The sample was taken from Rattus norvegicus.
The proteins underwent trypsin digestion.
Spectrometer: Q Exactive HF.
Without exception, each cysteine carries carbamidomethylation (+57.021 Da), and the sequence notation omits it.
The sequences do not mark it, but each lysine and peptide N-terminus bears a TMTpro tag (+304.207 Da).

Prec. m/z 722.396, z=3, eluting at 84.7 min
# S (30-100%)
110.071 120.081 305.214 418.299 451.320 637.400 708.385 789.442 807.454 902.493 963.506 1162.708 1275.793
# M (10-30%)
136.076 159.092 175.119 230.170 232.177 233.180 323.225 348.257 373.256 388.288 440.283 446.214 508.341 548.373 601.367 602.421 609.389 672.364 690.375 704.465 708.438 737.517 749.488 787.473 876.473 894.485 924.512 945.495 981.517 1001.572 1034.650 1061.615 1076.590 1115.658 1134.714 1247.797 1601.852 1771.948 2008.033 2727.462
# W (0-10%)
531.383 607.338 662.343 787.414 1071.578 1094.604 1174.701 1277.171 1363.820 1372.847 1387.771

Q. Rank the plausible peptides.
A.
* SQSTVSSIFSEAWK 99%

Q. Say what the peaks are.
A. [(451.320, "y1"), (637.400, "y2"), (708.438, "y3"), (924.512, "y5"), (1071.578, "y6"), (607.338, "b3"), (708.385, "b4"), (807.454, "b5"), (894.485, "b6"), (981.517, "b7"), (1094.604, "b8"), (690.375, "b4-H2O"), (789.442, "b5-H2O"), (876.473, "b6-H2O"), (963.506, "b7-H2O"), (1076.590, "b8-H2O"), (120.081, "Imm-F"), (159.092, "Imm-W"), (305.214, "cleaved tag")]

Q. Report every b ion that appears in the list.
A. b3, b4, b5, b6, b7 and b8.